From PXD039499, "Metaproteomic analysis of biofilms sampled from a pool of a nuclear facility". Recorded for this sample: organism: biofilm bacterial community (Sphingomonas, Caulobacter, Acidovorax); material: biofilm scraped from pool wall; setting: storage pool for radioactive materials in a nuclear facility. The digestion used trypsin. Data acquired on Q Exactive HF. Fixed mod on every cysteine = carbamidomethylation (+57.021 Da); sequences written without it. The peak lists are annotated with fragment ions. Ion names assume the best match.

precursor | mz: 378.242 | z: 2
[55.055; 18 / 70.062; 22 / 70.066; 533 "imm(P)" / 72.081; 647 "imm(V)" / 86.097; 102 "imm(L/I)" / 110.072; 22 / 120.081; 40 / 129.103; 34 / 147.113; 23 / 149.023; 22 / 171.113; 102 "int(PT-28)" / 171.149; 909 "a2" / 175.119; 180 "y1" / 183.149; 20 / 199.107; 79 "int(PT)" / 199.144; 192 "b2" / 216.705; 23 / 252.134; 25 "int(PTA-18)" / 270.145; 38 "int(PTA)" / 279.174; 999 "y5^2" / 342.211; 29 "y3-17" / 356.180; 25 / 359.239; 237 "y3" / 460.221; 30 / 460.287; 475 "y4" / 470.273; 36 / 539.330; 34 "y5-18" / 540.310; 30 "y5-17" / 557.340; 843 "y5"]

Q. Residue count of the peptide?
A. 7 amino acid residues.

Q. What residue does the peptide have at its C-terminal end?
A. Arginine, i.e. R.

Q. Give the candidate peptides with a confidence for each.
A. VVPTALR (fairly confident)

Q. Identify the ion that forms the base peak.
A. Ion y5^2 is the peak at m/z 279.174: the last 5 residues (PTALR), charge 2+.

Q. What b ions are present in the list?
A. b2.

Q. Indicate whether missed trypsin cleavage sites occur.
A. No missed sites.

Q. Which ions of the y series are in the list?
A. y1, y3, y4 and y5.